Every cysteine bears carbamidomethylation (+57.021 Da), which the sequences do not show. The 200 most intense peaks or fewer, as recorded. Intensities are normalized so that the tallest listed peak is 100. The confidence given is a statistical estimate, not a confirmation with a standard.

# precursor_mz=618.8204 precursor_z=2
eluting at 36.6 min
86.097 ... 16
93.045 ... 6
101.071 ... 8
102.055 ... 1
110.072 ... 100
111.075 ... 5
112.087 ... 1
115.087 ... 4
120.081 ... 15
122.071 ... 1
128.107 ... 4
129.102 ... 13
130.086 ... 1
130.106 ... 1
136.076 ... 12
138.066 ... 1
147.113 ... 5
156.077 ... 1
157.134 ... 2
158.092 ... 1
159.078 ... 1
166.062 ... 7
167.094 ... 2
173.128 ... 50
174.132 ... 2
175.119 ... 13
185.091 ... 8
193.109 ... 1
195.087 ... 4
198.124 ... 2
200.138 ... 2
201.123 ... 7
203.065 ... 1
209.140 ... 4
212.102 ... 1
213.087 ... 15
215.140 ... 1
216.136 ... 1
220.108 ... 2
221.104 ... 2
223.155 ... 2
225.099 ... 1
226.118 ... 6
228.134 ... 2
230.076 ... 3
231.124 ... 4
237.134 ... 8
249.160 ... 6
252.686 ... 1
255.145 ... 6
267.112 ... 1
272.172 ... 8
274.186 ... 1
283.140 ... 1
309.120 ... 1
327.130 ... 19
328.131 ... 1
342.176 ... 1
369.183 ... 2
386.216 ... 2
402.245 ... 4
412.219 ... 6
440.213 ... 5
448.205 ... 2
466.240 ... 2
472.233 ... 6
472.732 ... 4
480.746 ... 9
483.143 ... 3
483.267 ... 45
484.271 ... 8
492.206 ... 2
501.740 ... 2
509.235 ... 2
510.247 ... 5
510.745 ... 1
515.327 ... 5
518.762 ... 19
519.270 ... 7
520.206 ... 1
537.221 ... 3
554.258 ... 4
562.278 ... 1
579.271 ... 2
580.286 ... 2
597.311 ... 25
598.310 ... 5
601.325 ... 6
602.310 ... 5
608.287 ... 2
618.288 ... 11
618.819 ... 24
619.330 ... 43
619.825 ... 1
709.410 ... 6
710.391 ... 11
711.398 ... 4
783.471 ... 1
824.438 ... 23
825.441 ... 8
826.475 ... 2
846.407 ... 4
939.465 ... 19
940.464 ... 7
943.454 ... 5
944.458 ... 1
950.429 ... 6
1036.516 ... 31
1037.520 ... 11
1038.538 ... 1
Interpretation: TVPDNLNPNPR
Match probability: 0.99
Molecular formula: C52H85N17O18; Calculated mass: 1235.6258 Da; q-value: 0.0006; Source protein: Sema domain-containing protein (DPMN_105722, A0A9D4K3P0); Residues: 223-233; Termini: one end was not made by the enzyme; Residues the ladder does not order: T1-V2
Fragment ions: 175.119 y1, 272.172 y2, 386.216 y3, 483.267 y4, 597.311 y5, 710.391 y6, 824.438 y7, 939.465 y8, 1036.516 y9, 518.762 y9++, 201.123 b2, 158.092 y1-NH3, 255.145 y2-NH3, 466.240 y4-NH3, 580.286 y5-NH3, 510.247 y9-NH3++, 509.235 b5-H2O, 173.128 a2, 618.819 parent++, 185.091 internal PD-CO, 200.138 internal NL-CO, 212.102 internal NP, 213.087 internal PD, 228.134 internal NL, 230.076 internal DN, 327.130 internal PDN, 342.176 internal NLN, 440.213 internal PDNL, 554.258 internal PDNLN, 86.097 Imm-L/I, 112.087 Imm-R-NH3, 174.132 a2 M+1, 328.131 internal PDN M+1, 484.271 y4 M+1, 510.745 y9-NH3++ M+1, 598.310 y5 M+1, 711.398 y6 M+1, 825.441 y7 M+1, 940.464 y8 M+1, 1037.520 y9 M+1

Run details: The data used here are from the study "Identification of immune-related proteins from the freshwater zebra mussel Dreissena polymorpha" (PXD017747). The specimen is from Dreissena polymorpha. Digestion: trypsin. The measurements were made on Q Exactive HF.